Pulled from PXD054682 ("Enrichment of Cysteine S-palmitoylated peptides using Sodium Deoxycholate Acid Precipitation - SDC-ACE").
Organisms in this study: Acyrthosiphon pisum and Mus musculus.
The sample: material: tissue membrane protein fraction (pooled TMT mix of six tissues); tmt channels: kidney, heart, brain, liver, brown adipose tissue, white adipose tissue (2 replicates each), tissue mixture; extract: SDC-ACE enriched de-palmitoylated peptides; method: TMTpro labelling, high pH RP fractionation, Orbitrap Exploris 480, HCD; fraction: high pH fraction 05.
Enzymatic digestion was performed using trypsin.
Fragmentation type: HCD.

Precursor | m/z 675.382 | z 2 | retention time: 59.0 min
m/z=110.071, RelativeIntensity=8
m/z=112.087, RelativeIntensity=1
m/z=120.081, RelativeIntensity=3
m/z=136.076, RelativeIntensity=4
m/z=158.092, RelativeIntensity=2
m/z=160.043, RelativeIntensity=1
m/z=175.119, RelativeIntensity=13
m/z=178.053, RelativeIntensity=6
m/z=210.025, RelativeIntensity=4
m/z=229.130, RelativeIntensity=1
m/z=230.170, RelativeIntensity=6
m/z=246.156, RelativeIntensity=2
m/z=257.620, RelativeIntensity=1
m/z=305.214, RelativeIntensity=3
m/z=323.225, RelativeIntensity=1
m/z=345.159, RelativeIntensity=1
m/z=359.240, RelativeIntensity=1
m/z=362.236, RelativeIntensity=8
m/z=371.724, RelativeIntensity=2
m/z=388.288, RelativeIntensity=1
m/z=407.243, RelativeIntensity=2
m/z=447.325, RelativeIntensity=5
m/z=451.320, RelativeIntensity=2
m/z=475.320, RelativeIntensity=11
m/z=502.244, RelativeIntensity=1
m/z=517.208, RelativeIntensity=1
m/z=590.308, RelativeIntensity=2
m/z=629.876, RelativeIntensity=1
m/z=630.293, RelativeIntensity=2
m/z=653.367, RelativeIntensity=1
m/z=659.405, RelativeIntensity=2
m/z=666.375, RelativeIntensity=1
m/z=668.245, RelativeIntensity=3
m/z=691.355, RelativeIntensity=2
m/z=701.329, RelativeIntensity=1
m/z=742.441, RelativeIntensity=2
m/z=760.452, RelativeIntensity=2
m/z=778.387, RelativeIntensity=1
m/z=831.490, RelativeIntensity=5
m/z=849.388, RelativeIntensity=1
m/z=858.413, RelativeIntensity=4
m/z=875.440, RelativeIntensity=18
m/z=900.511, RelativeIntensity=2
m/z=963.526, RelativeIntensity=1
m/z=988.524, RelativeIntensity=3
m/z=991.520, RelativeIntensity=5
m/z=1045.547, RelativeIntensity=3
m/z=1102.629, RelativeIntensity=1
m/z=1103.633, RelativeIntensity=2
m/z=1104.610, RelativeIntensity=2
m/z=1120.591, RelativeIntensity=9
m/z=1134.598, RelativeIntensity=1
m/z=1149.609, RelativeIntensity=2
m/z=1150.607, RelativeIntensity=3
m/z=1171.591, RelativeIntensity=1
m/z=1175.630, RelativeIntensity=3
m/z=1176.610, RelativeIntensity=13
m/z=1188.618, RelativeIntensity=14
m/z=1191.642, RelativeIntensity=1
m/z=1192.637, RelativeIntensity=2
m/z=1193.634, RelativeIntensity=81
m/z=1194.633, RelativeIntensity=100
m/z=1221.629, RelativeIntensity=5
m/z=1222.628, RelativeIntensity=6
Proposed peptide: (tmtpro)-GLPSTAC(cam)LAR
Match confidence: confident, 99%
Not ruled out: none in contention
Modifications: a TMTpro tag on the N-terminus and carbamidomethylation on C7
Chemical formula: C51[13C]7H101N15[15N]2O17S
Matched intensity: 26%
Backbone bonds with an ion: 9 of 9
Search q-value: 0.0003
Source protein: Cationic amino acid transporter 4 (Slc7a4, Q8BLQ7)
Order not fixed by the main ion series: none
Annotation:
m/z=110.071, RelativeIntensity=8, label=none
m/z=112.087, RelativeIntensity=1, label=Imm-R-NH3
m/z=120.081, RelativeIntensity=3, label=none
m/z=136.076, RelativeIntensity=4, label=none
m/z=158.092, RelativeIntensity=2, label=y1-NH3
m/z=160.043, RelativeIntensity=1, label=none
m/z=175.119, RelativeIntensity=13, label=y1
m/z=178.053, RelativeIntensity=6, label=none
m/z=210.025, RelativeIntensity=4, label=none
m/z=229.130, RelativeIntensity=1, label=y2-NH3
m/z=230.170, RelativeIntensity=6, label=none
m/z=246.156, RelativeIntensity=2, label=y2
m/z=257.620, RelativeIntensity=1, label=none
m/z=305.214, RelativeIntensity=3, label=cleaved tag
m/z=323.225, RelativeIntensity=1, label=none
m/z=345.159, RelativeIntensity=1, label=internal AC(cam)L
m/z=359.240, RelativeIntensity=1, label=y3
m/z=362.236, RelativeIntensity=8, label=b1
m/z=371.724, RelativeIntensity=2, label=none
m/z=388.288, RelativeIntensity=1, label=none
m/z=407.243, RelativeIntensity=2, label=none
m/z=447.325, RelativeIntensity=5, label=a2
m/z=451.320, RelativeIntensity=2, label=none
m/z=475.320, RelativeIntensity=11, label=b2
m/z=502.244, RelativeIntensity=1, label=y4-NH3
m/z=517.208, RelativeIntensity=1, label=internal PSTAC(cam)
m/z=590.308, RelativeIntensity=2, label=y5
m/z=629.876, RelativeIntensity=1, label=none
m/z=630.293, RelativeIntensity=2, label=internal PSTAC(cam)L
m/z=653.367, RelativeIntensity=1, label=none
m/z=659.405, RelativeIntensity=2, label=b4
m/z=666.375, RelativeIntensity=1, label=p-H2O^2
m/z=668.245, RelativeIntensity=3, label=none
m/z=691.355, RelativeIntensity=2, label=y6
m/z=701.329, RelativeIntensity=1, label=none
m/z=742.441, RelativeIntensity=2, label=b5-H2O
m/z=760.452, RelativeIntensity=2, label=b5
m/z=778.387, RelativeIntensity=1, label=y7
m/z=831.490, RelativeIntensity=5, label=b6
m/z=849.388, RelativeIntensity=1, label=none
m/z=858.413, RelativeIntensity=4, label=y8-NH3
m/z=875.440, RelativeIntensity=18, label=y8
m/z=900.511, RelativeIntensity=2, label=none
m/z=963.526, RelativeIntensity=1, label=a7
m/z=988.524, RelativeIntensity=3, label=y9
m/z=991.520, RelativeIntensity=5, label=b7
m/z=1045.547, RelativeIntensity=3, label=none
m/z=1102.629, RelativeIntensity=1, label=none
m/z=1103.633, RelativeIntensity=2, label=none
m/z=1104.610, RelativeIntensity=2, label=b8
m/z=1120.591, RelativeIntensity=9, label=none
m/z=1134.598, RelativeIntensity=1, label=none
m/z=1149.609, RelativeIntensity=2, label=none
m/z=1150.607, RelativeIntensity=3, label=none
m/z=1171.591, RelativeIntensity=1, label=none
m/z=1175.630, RelativeIntensity=3, label=none
m/z=1176.610, RelativeIntensity=13, label=none
m/z=1188.618, RelativeIntensity=14, label=none
m/z=1191.642, RelativeIntensity=1, label=none
m/z=1192.637, RelativeIntensity=2, label=none
m/z=1193.634, RelativeIntensity=81, label=none
m/z=1194.633, RelativeIntensity=100, label=none
m/z=1221.629, RelativeIntensity=5, label=none
m/z=1222.628, RelativeIntensity=6, label=none